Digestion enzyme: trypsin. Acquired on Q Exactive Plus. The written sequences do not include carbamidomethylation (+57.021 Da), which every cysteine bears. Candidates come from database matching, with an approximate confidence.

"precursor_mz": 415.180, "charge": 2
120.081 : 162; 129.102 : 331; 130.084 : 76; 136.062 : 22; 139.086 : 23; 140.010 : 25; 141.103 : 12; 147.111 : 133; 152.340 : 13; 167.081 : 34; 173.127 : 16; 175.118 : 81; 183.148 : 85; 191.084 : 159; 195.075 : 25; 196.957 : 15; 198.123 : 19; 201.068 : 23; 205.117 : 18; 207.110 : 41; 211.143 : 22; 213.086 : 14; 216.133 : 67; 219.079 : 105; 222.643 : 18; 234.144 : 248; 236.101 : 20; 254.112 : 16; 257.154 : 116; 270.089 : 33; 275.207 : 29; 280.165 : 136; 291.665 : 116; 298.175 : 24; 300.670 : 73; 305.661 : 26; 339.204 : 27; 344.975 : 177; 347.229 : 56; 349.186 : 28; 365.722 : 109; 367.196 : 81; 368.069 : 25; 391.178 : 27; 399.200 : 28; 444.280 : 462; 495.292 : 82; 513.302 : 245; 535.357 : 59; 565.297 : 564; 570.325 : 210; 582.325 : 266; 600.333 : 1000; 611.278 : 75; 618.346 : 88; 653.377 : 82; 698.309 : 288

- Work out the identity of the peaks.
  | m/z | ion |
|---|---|
| 147.111 | y1 |
| 234.144 | y2 |
| 347.229 | y3 |
| 444.280 | y4 |
| 222.643 | y4²⁺ |
| 611.278 | y5 |
| 698.309 | y6 |
| 219.079 | b2 |
| 129.102 | y1-H2O |
| 130.084 | y1-NH3 |
| 216.133 | y2-H2O |
| 513.302 | y5-H3PO4 |
| 257.154 | y5-H3PO4²⁺ |
| 600.333 | y6-H3PO4 |
| 300.670 | y6-H3PO4²⁺ |
| 201.068 | b2-H2O |
| 368.069 | b3-H2O |
| 191.084 | a2 |
| 183.148 | internal PL-CO |
| 211.143 | internal PL |
| 280.165 | internal PLS-H2O |
| 298.175 | internal PLS |

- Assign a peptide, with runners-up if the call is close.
  MSS[+79.9663]PLSK (confidence 90%); else MSS[+79.9663]PISK (confidence 10%)